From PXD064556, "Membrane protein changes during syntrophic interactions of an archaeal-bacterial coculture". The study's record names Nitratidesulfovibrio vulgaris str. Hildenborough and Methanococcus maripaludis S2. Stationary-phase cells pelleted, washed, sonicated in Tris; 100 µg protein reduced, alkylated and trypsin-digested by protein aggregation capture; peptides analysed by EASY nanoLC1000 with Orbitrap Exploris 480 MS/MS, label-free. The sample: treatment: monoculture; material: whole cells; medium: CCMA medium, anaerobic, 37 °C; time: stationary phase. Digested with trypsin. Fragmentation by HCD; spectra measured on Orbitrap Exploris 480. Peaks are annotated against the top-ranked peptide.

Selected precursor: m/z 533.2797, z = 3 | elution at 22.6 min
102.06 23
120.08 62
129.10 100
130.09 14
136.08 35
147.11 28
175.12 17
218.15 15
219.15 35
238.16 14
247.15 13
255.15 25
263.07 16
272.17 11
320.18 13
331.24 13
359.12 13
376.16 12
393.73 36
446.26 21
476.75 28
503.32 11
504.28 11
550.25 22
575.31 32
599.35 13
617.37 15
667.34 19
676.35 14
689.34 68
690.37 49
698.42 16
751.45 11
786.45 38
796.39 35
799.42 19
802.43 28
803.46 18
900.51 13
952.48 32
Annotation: y(1) at 147.11, y(2) at 218.15, y(3) at 331.24, y(4) at 446.26, y(5) at 575.31, y(6) at 689.34, y(7) at 802.43, y(11) 2+ at 676.35, b(2) at 247.15, b(4) at 504.28, b(5) at 667.34, b(6) at 796.39, y(1)-H2O at 129.10, y(1)-NH3 at 130.09, a(2) at 219.15, parent 2+ at 799.42, int. NED at 359.12, int. KEYE at 550.25, imm E at 102.06, imm F at 120.08, imm Y at 136.08
Top candidate: FVKEYELNEDLAK (0.99)
Mods: none
Elemental formula: C73H112N16O24
Theoretical neutral mass: 1596.8035 Da
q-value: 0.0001
From protein: Glutamyl-tRNA(Gln) amidotransferase subunit E (gatE, Q6LXT2)
Neutral mass: 1596.817 Da